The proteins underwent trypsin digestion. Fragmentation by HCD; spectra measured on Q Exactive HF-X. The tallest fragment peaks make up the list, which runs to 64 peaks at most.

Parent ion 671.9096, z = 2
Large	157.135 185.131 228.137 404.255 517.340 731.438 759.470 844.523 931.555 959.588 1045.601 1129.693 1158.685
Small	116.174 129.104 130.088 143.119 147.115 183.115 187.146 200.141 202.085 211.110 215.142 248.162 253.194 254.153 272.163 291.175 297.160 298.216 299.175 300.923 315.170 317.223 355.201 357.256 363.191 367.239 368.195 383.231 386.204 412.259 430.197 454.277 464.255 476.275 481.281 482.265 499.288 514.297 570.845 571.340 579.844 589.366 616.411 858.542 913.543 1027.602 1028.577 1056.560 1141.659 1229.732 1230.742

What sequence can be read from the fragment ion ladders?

The precursor sits at m/z 671.9096 with charge 2+, so the neutral mass is 1341.805 Da.

From a start of water plus a proton (19.018), the y ions read from the C-terminal end:
y1 147.115: +128.097 = K
y3 317.223: +170.108 = possibly A + V, or G + L/I (order not shown)
y4 404.255: +87.032 = S
y5 517.340: +113.085 = L/I
y6 616.411: +99.071 = V
y7 731.438: +115.027 = D
y8 844.523: +113.085 = L/I
y9 931.555: +87.032 = S
y10 1045.601: +114.046 = N
y11 1158.685: +113.084 = L/I
y12 1229.732: +71.047 = A
Interval from the last y ion to the full peptide (MH+): 113.08 = L/I

Starting from a proton (1.007), the b series reads from the N-terminus:
b2 185.131: +184.124 = possibly A + L/I (order not shown)
b3 298.216: +113.085 = L/I
b4 412.259: +114.043 = N
b5 499.288: +87.029 = S

Combined: LALNSLDVLS[170.108 Da]K. These steps give only the mass of each gap. I and L are not distinguished.

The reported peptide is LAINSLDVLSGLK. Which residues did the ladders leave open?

170.108 Da is GL, whose residues add up to 170.106.
Total: 1341.787 Da calculated, 1341.805 Da from the precursor.

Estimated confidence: 99%
Explained peaks: y1-H2O 129.104 | y1-NH3 130.088 | y1 147.115 | a2 157.135 | b2 185.131 | internal-IN-CO 200.141 | internal-NS 202.085 | internal-IN 228.137 | internal-INS-H2O 297.160 | b3 298.216 | internal-AIN 299.175 | internal-INS 315.170 | y3 317.223 | y4 404.255 | b4 412.259 | internal-NSLD 430.197 | b5-H2O 481.281 | b5-NH3 482.265 | b5 499.288 | y10-H2O^2+ 514.297 | y5 517.340 | y11-H2O^2+ 570.845 | y11^2+ 579.844 | y6 616.411 | y7 731.438 | y8 844.523 | y9-H2O 913.543 | y9 931.555 | y10-NH3 1028.577 | y10 1045.601 | y11-NH3 1141.659 | y11 1158.685 | y12 1229.732 | y12 isotope 1230.742